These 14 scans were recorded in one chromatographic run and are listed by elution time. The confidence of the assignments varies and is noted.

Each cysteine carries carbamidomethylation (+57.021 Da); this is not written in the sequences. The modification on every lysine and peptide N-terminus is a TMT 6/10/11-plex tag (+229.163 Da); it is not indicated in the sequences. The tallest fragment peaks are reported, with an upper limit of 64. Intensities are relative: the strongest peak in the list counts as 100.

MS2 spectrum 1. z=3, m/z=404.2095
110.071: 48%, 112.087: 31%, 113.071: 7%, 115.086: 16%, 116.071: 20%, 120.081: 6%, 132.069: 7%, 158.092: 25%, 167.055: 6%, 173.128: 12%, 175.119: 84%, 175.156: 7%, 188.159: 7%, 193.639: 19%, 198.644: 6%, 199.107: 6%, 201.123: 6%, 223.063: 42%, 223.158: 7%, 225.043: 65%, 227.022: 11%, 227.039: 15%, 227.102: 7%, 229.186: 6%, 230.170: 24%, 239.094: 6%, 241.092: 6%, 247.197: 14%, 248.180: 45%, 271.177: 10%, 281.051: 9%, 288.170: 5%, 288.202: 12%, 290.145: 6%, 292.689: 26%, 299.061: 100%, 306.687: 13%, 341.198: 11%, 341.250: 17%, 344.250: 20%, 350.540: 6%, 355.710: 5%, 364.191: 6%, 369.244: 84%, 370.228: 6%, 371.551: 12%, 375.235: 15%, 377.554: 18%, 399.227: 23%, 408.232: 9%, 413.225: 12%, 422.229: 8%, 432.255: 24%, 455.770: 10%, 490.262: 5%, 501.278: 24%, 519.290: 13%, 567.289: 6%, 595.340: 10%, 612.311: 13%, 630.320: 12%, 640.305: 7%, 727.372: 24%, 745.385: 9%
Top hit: RPES[Phospho]GSIR (prob. 99%)
Explained intensity: 32%
Cleavages seen: 6 of 7
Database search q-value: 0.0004
Peak assignments:
- R-NH3 immonium, 112.087
- y1-NH3, 158.092
- y1, 175.119
- b1²⁺, 193.639
- intact tag, 230.170
- y2-NH3, 271.177
- y2, 288.202
- b3²⁺, 306.687
- b4-H3PO4²⁺, 341.198
- y7-H3PO4²⁺, 364.191
- parent-H3PO4³⁺, 371.551
- y3, 375.235
- b6-H3PO4²⁺, 413.225
- y4, 432.255
- y5-H3PO4, 501.278
- b3-NH3, 595.340
- y6-H3PO4, 630.320
- y7-H3PO4, 727.372

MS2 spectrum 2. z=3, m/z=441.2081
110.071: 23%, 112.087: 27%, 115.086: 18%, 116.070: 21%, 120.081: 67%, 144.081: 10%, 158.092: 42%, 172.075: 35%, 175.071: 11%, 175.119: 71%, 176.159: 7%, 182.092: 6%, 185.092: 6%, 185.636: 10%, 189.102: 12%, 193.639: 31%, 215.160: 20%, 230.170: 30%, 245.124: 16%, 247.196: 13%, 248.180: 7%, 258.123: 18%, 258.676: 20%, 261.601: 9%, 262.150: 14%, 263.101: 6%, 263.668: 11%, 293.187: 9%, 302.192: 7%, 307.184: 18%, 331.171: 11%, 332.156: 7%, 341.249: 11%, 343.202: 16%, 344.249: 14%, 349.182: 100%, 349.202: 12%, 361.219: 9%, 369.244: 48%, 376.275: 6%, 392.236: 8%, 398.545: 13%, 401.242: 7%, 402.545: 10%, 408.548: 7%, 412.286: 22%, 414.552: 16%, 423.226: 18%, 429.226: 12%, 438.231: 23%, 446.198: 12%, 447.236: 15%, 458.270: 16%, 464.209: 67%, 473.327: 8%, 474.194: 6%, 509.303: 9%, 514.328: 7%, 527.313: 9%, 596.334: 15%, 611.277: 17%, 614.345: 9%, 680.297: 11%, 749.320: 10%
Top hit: RASS[Phospho]FDSSR (prob. 55%); or RAS[Phospho]SFDSSR (prob. 45%)
Positional isomers that this scan does not fully resolve.
Peak assignments (best match):
- R-NH3 immonium, 112.087
- F immonium, 120.081
- y1-NH3, 158.092
- SS internal, 175.071
- y1, 175.119
- b1²⁺, 193.639
- intact tag, 230.170
- y2-NH3, 245.124
- y2, 262.150
- FD internal, 263.101
- b3-H2O²⁺, 263.668
- b4-H3PO4²⁺, 307.184
- y3-H2O, 331.171
- y3-NH3, 332.156
- y3, 349.182
- parent-H3PO4³⁺, 408.548
- b6-H3PO4²⁺, 438.231
- y4-H2O, 446.198
- y4, 464.209
- b3-NH3, 527.313
- y5, 611.277
- y6-H3PO4, 680.297

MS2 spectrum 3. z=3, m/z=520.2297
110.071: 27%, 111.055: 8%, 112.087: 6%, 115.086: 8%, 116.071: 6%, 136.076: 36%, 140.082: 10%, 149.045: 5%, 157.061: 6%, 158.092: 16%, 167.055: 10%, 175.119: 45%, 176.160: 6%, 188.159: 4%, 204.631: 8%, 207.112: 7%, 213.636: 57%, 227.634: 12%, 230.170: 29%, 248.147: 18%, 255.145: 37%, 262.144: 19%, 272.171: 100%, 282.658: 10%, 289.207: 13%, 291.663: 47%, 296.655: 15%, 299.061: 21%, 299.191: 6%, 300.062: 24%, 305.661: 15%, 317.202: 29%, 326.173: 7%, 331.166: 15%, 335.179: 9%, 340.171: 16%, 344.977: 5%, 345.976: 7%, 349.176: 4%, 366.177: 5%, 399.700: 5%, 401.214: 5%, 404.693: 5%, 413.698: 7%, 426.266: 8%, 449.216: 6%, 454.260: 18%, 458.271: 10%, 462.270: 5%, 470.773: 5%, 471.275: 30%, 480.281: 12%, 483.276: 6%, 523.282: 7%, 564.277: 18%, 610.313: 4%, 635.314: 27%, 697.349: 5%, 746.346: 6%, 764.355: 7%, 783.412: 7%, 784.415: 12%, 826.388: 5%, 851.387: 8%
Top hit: SHS[Phospho]SSEAYEPR (prob. 95%)
Explained intensity: 54%
Cleavages seen: 9 of 10
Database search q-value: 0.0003
Peak assignments:
- H immonium, 110.071
- R-NH3 immonium, 112.087
- Y immonium, 136.076
- y1-NH3, 158.092
- y1, 175.119
- b2²⁺, 227.634
- intact tag, 230.170
- y2-NH3, 255.145
- b3-H3PO4²⁺, 262.144
- y2, 272.171
- a1, 289.207
- b4-H3PO4²⁺, 305.661
- b1, 317.202
- b5-H3PO4²⁺, 349.176
- y3, 401.214
- b6-H3PO4²⁺, 413.698
- a2, 426.266
- b7-H3PO4²⁺, 449.216
- b2, 454.260
- b3-H3PO4, 523.282
- y4, 564.277
- b4-H3PO4, 610.313
- y5, 635.314
- b5-H3PO4, 697.349
- y6-H2O, 746.346
- y6, 764.355
- b6-H3PO4, 826.388
- y7, 851.387

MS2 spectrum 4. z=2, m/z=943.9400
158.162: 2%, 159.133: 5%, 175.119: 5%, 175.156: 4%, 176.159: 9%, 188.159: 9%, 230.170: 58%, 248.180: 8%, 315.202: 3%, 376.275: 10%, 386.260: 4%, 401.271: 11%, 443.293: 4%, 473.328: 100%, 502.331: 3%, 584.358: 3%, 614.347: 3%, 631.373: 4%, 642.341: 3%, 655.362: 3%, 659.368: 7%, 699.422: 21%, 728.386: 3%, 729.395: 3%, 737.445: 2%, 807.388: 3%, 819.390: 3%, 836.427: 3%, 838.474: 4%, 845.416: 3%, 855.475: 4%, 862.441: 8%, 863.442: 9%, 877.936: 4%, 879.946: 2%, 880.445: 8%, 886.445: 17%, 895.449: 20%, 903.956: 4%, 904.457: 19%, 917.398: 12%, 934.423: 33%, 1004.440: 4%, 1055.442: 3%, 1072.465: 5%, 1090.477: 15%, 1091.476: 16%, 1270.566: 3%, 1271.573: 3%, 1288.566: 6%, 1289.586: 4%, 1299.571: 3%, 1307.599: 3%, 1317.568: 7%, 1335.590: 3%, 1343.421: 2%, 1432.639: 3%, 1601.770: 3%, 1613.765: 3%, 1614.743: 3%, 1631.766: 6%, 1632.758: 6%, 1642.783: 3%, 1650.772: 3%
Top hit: GRSECDSS[Phospho]PEPK (prob. 90%); or GRSECDS[Phospho]SPEPK (prob. 5%)
Positional isomers that this scan does not fully resolve.
Explained intensity: 54%
Cleavages seen: 7 of 11
Peak assignments (best match):
- intact tag, 230.170
- y1, 376.275
- b2, 443.293
- y2, 473.328
- a3, 502.331
- y3-H2O, 584.358
- a4, 631.373
- b4-NH3, 642.341
- b4, 659.368
- y4, 699.422
- b5, 819.390
- y6-H3PO4, 855.475
- b6-NH3, 917.398
- b6, 934.423
- b8-H3PO4, 1090.477
- b8-H3PO4 iso1, 1091.476

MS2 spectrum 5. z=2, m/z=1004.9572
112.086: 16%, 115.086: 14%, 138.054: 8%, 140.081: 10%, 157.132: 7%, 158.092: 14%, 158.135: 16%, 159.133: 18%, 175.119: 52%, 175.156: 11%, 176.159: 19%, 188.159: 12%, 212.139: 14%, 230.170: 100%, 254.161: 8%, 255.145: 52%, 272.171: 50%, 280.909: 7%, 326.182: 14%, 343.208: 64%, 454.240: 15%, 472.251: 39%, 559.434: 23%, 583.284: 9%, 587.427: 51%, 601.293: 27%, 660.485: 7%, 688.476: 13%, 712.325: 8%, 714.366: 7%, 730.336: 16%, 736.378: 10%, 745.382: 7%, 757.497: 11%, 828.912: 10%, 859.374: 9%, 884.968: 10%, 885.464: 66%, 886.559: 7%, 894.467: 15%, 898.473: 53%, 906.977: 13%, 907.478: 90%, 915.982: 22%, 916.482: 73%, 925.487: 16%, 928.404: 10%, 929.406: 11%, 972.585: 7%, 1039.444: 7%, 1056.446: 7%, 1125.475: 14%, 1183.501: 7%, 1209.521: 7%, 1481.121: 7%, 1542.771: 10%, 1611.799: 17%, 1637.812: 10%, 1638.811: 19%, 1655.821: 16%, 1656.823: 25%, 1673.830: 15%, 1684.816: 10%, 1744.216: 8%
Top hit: KTS[Phospho]QS[Phospho]EEEEAPR (prob. 98%)
Explained intensity: 46%
Cleavages seen: 9 of 11
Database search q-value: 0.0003
Peak assignments:
- R-NH3 immonium, 112.086
- y1-NH3, 158.092
- y1, 175.119
- intact tag, 230.170
- y2-H2O, 254.161
- y2-NH3, 255.145
- y2, 272.171
- y3-NH3, 326.182
- y3, 343.208
- y4-H2O, 454.240
- y4, 472.251
- a1, 559.434
- y5-H2O, 583.284
- b1, 587.427
- y5, 601.293
- a2, 660.485
- b2, 688.476
- y6-H2O, 712.325
- y6, 730.336
- b3-H3PO4, 757.497
- y7, 859.374
- y8-H3PO4, 928.404
- y8-H3PO4 iso1, 929.406

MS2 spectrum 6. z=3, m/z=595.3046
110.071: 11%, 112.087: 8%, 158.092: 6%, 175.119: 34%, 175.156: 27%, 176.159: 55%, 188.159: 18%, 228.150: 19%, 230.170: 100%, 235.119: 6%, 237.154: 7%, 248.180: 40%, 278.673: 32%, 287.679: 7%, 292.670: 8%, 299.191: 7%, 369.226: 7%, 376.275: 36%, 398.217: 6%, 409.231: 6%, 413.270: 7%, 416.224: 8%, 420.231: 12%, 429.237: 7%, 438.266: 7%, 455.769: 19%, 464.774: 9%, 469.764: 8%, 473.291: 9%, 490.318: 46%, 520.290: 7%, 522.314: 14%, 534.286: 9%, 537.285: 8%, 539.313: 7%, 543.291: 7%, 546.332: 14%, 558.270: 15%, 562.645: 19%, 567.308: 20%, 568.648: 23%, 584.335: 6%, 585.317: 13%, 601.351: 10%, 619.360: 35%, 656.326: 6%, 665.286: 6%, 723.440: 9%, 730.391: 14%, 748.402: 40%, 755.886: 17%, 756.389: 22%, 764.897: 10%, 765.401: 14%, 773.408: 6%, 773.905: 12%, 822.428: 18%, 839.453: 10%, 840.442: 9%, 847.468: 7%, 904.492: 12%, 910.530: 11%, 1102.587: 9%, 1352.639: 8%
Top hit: S[Phospho]REPTGVEENK (prob. 99%)
Explained intensity: 42%
Cleavages seen: 7 of 10
Peak assignments:
- R-NH3 immonium, 112.087
- b2-H3PO4²⁺, 228.150
- intact tag, 230.170
- b3-H3PO4²⁺, 292.670
- y1, 376.275
- b6-H3PO4²⁺, 420.231
- b7-H3PO4²⁺, 469.764
- y2-NH3, 473.291
- y2, 490.318
- b8-H3PO4²⁺, 534.286
- y8-NH3²⁺, 543.291
- parent-H3PO4³⁺, 562.645
- b3-H3PO4, 584.335
- y3-H2O, 601.351
- y3, 619.360
- b3-NH3, 665.286
- y4-H2O, 730.391
- y4, 748.402
- b6-H3PO4, 839.453
- y5, 847.468
- y6, 904.492
- y8, 1102.587

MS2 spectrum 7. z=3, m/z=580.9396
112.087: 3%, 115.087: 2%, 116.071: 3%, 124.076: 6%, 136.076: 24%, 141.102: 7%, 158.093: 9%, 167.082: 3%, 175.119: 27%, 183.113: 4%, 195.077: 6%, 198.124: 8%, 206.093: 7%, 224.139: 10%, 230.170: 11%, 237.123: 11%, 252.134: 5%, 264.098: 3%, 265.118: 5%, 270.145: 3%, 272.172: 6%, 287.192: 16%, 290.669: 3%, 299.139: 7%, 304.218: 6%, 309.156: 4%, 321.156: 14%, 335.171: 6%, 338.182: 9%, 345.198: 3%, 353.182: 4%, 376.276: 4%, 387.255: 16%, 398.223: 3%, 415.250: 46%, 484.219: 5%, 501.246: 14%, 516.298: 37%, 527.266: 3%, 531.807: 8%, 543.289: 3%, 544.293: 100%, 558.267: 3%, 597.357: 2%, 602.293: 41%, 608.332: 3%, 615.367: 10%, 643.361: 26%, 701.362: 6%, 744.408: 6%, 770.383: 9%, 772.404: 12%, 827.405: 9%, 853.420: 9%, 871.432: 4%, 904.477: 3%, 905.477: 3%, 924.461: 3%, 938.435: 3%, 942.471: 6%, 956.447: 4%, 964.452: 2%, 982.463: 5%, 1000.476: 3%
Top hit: GQEVETS[Phospho]VTYYR (prob. 85%); or GQEVET[Phospho]SVTYYR (prob. 10%)
Positional isomers that this scan does not fully resolve.
Explained intensity: 74%
Cleavages seen: 10 of 11
Peak assignments (best match):
- R-NH3 immonium, 112.087
- Y immonium, 136.076
- y1-NH3, 158.093
- y1, 175.119
- intact tag, 230.170
- TY-CO internal, 237.123
- TY internal, 265.118
- b1, 287.192
- y2-NH3, 321.156
- y2, 338.182
- a2, 387.255
- b2-NH3, 398.223
- b2, 415.250
- y3-NH3, 484.219
- y3, 501.246
- a3, 516.298
- b3-NH3, 527.266
- b3, 544.293
- y4, 602.293
- a4, 615.367
- b4, 643.361
- y5, 701.362
- a5, 744.408
- y6-H3PO4, 770.383
- b5, 772.404
- y7-H3PO4, 871.432
- b7-H3PO4, 942.471
- y8-H3PO4, 1000.476

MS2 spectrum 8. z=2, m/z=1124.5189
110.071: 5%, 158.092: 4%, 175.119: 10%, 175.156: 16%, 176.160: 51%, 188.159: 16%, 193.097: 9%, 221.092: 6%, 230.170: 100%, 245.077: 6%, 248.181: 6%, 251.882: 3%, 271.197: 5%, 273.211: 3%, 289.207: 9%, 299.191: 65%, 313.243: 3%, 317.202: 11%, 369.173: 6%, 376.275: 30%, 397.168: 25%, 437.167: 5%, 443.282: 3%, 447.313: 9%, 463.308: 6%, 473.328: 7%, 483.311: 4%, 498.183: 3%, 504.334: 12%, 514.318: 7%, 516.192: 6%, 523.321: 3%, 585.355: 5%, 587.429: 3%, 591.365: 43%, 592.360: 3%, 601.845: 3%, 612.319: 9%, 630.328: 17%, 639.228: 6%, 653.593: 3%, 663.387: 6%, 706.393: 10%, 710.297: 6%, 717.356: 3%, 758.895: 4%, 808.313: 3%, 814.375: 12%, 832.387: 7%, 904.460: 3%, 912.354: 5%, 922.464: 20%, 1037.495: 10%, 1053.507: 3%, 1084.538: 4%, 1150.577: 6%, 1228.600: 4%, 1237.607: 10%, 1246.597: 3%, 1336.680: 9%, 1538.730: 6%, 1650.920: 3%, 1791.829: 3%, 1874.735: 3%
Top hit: S[Phospho]PTDSDVSLDSEDSGAK (prob. 98%)
Explained intensity: 49%
Cleavages seen: 12 of 16
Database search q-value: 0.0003
Peak assignments:
- intact tag, 230.170
- a1, 369.173
- y1, 376.275
- b1, 397.168
- y2, 447.313
- y3, 504.334
- PTDSD internal, 516.192
- y4, 591.365
- b4-H3PO4, 612.319
- y5, 706.393
- b4, 710.297
- y12-H2O²⁺, 717.356
- b6-H3PO4, 814.375
- y7-H2O, 904.460
- b6, 912.354
- y7, 922.464
- y8, 1037.495
- y9, 1150.577
- y10, 1237.607
- y11, 1336.680
- y13, 1538.730

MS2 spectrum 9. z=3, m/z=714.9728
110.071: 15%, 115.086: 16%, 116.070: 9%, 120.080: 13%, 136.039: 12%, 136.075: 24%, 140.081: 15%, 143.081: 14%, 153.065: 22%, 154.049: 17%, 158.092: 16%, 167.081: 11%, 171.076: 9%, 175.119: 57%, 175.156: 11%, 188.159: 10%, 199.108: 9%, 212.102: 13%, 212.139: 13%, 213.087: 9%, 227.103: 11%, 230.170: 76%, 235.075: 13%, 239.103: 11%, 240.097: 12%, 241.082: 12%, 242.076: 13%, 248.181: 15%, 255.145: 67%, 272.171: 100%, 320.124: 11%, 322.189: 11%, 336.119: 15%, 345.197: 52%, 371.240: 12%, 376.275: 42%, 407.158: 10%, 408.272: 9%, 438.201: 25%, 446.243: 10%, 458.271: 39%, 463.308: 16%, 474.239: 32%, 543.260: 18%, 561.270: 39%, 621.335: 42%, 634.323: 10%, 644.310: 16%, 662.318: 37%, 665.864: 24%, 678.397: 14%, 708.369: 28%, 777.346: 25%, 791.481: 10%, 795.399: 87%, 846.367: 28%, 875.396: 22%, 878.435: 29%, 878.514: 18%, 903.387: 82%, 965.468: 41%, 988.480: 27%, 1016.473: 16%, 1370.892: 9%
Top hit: DESTDS[Phospho]GLSM[Oxidation]SSYSVPR (prob. 95%)
Explained intensity: 64%
Cleavages seen: 12 of 16
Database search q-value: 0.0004
Peak assignments:
- Y immonium, 136.075
- y1-NH3, 158.092
- y1, 175.119
- intact tag, 230.170
- SM[Oxidation] internal, 235.075
- y2-NH3, 255.145
- y2, 272.171
- b1, 345.197
- y3, 371.240
- a2, 446.243
- y4, 458.271
- b2, 474.239
- b3-H2O, 543.260
- b3, 561.270
- y5, 621.335
- a4, 634.323
- b4-H2O, 644.310
- b4, 662.318
- y6, 708.369
- b5, 777.346
- y7, 795.399
- b6-H3PO4, 846.367
- y8-CH4SO, 878.435
- b7-H3PO4, 903.387
- y9-CH4SO, 965.468
- b8-H3PO4, 1016.473

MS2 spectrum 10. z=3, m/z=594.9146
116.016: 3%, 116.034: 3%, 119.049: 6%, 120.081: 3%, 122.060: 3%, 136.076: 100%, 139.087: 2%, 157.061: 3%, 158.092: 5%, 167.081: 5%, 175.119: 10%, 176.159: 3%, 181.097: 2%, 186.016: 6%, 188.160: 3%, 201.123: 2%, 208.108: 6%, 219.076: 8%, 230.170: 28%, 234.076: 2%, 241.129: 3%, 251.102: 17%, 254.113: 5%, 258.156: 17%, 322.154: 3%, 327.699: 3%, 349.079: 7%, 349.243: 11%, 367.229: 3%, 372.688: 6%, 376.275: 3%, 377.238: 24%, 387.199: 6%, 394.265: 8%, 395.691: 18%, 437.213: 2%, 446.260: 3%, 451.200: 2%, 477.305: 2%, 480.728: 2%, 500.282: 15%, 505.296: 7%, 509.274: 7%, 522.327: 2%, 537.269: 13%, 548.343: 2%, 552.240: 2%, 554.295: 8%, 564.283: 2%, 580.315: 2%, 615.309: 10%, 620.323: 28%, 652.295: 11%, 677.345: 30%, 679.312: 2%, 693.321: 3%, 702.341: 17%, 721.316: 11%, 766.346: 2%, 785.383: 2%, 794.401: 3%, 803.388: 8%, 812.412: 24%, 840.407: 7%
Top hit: FCDS[Phospho]PTSDLEM[Oxidation]R (prob. 85%); or FCDSPT[Phospho]SDLEM[Oxidation]R (prob. 10%)
Positional isomers that this scan does not fully resolve.
Explained intensity: 37%
Cleavages seen: 9 of 11
Peak assignments (best match):
- F immonium, 120.081
- y1-NH3, 158.092
- y1, 175.119
- intact tag, 230.170
- y2-CH4SO, 258.156
- y2, 322.154
- a1, 349.243
- b1, 377.238
- y3-CH4SO, 387.199
- y3, 451.200
- y4-CH4SO, 500.282
- a2, 509.274
- b2, 537.269
- y4, 564.283
- y5-CH4SO, 615.309
- b3, 652.295
- y5, 679.312
- y6-CH4SO, 702.341
- b4-H3PO4, 721.316
- y6, 766.346
- y7-CH4SO, 803.388

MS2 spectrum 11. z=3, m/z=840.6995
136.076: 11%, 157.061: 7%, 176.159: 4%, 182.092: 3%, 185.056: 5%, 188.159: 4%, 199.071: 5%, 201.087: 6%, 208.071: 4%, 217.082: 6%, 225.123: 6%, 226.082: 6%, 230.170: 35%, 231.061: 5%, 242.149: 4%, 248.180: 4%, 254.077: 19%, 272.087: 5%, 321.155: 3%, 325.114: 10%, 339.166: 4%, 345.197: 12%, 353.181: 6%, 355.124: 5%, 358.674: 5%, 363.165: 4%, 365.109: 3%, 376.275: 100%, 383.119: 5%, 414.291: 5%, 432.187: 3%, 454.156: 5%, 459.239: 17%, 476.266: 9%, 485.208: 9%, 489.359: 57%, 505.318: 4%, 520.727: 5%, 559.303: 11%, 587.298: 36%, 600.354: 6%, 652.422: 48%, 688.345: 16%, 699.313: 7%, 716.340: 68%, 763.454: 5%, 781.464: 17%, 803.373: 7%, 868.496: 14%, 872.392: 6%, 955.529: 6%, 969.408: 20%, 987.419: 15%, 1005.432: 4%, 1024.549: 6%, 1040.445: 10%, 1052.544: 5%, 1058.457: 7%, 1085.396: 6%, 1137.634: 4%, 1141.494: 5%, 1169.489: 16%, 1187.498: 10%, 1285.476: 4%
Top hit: DNQESS[Phospho]DAELS[Phospho]SSEYIK (prob. 95%)
Explained intensity: 71%
Cleavages seen: 13 of 16
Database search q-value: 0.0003
Peak assignments:
- Y immonium, 136.076
- ES-H2O internal, 199.071
- AE internal, 201.087
- ES internal, 217.082
- intact tag, 230.170
- b1, 345.197
- y1, 376.275
- b2, 459.239
- y2, 489.359
- a3, 559.303
- b3, 587.298
- y3, 652.422
- a4, 688.345
- b4-NH3, 699.313
- b4, 716.340
- y4-H2O, 763.454
- y4, 781.464
- b5, 803.373
- y5, 868.496
- b6-H3PO4, 872.392
- y6, 955.529
- b7-H3PO4, 987.419
- y7-H3PO4, 1024.549
- b8-H3PO4, 1058.457
- b7, 1085.396
- y8-H3PO4, 1137.634
- b9-H3PO4, 1187.498
- b9, 1285.476

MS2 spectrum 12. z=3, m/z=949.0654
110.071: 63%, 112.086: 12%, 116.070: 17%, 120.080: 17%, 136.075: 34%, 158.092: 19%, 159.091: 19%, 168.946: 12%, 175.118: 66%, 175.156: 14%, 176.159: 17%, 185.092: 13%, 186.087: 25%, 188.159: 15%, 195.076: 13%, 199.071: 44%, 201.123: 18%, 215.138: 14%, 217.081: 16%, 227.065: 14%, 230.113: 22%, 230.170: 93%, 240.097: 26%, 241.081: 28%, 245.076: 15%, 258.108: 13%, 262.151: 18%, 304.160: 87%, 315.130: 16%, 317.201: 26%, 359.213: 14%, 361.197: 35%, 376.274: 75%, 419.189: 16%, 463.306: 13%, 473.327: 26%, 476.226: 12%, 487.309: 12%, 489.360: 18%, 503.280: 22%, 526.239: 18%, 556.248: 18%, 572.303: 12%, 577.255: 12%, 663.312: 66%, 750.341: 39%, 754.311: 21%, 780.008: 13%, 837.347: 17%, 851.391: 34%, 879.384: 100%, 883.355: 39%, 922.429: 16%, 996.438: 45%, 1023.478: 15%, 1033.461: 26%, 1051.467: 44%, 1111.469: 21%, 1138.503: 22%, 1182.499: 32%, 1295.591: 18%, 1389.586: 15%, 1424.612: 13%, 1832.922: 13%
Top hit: SWCSEATSGQELADLES[Phospho]EHDER (prob. 99%)
Explained intensity: 68%
Cleavages seen: 11 of 21
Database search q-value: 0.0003
Peak assignments:
- H immonium, 110.071
- R-NH3 immonium, 112.086
- y1-NH3, 158.092
- W immonium, 159.091
- y1, 175.118
- GQ internal, 186.087
- SE-H2O internal, 199.071
- SE internal, 217.081
- DE-H2O internal, 227.065
- QE-CO internal, 230.113
- intact tag, 230.170
- QE-H2O internal, 240.097
- DE internal, 245.076
- QE internal, 258.108
- y2, 304.160
- GQE internal, 315.130
- b1, 317.201
- y3, 419.189
- b2, 503.280
- y4, 556.248
- b3, 663.312
- b4, 750.341
- y6-H3PO4, 754.311
- a5, 851.391
- b5, 879.384
- y7-H3PO4, 883.355
- y8-H3PO4, 996.438
- a7, 1023.478
- b7-H2O, 1033.461
- b7, 1051.467
- y9-H3PO4, 1111.469
- b8, 1138.503
- y10-H3PO4, 1182.499
- y11-H3PO4, 1295.591
- y12-H3PO4, 1424.612

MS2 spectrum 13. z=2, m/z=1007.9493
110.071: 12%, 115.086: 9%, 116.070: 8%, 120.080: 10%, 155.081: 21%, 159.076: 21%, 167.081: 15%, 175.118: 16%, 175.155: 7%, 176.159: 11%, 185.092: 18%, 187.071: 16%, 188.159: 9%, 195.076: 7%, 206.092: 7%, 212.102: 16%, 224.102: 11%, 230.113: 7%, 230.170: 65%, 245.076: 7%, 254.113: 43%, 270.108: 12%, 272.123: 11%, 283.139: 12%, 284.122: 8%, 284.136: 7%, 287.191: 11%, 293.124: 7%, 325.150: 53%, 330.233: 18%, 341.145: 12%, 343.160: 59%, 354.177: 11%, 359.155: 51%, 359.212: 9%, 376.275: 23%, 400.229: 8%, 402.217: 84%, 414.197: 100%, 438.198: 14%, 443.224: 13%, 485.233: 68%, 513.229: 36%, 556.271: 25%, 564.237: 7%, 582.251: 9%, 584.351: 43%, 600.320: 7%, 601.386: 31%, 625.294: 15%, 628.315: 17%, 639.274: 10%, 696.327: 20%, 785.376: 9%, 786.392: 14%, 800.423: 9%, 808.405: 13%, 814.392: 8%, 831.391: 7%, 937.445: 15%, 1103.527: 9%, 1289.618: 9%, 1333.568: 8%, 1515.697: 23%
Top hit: GDPEWSSETDALVGS[Phospho]R (prob. 99%)
Explained intensity: 26%
Cleavages seen: 6 of 15
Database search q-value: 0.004
Peak assignments:
- y1, 175.118
- intact tag, 230.170
- b1, 287.191
- y4-H3PO4, 400.229
- b2, 402.217
- y6-H3PO4, 584.351
- a4, 600.320
- b4, 628.315
- a5, 786.392
- y8-H3PO4, 800.423
- b5, 814.392
- y11-H3PO4, 1103.527
- y12-H3PO4, 1289.618
- b10, 1333.568
- y14-H3PO4, 1515.697

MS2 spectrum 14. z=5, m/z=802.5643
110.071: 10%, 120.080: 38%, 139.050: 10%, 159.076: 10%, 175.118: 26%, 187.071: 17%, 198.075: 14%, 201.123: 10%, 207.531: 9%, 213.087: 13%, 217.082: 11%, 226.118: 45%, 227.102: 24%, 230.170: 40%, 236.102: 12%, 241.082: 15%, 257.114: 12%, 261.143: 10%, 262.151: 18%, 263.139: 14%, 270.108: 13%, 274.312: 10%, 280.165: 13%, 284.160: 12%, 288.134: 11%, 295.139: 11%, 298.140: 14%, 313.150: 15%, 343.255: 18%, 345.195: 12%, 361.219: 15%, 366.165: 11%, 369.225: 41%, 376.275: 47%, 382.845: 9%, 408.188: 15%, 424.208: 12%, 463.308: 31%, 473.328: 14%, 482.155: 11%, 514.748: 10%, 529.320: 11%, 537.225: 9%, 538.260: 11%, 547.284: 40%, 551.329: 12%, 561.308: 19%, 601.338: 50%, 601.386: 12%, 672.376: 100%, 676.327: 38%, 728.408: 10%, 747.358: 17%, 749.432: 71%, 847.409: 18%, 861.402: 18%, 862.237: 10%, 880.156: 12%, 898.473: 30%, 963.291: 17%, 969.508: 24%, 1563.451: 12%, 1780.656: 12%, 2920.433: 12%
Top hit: IEEAPEAT[Phospho]PQPSQPGPSS[Phospho]PISLSAEEENAEGEVSR (prob. 40%); or IEEAPEAT[Phospho]PQPS[Phospho]QPGPSSPISLSAEEENAEGEVSR (prob. 10%); or IEEAPEAT[Phospho]PQPSQPGPSSPISLS[Phospho]AEEENAEGEVSR (prob. 10%); or IEEAPEAT[Phospho]PQPSQPGPSSPIS[Phospho]LSAEEENAEGEVSR (prob. 10%)
Positional isomers that this scan does not fully resolve.
Peak assignments (best match):
- y1, 175.118
- intact tag, 230.170
- y2, 262.151
- QPS-H2O internal, 295.139
- EAP internal, 298.140
- QPS internal, 313.150
- b1, 343.255
- y3, 361.219
- PQPSQ internal, 538.260
- y5, 547.284
- b3, 601.338
- b4, 672.376
- y6, 676.327
- y7, 747.358
- y8, 861.402
- b6, 898.473
- b7, 969.508

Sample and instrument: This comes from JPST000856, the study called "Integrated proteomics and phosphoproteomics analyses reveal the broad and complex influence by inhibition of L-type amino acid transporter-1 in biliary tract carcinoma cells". Sample origin: Homo sapiens. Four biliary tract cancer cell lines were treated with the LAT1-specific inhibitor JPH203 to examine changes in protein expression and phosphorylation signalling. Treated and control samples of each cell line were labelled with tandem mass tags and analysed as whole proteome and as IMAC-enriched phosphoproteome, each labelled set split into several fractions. Peptides were produced with trypsin as the protease. The mass spectrometer used for acquisition was Q Exactive.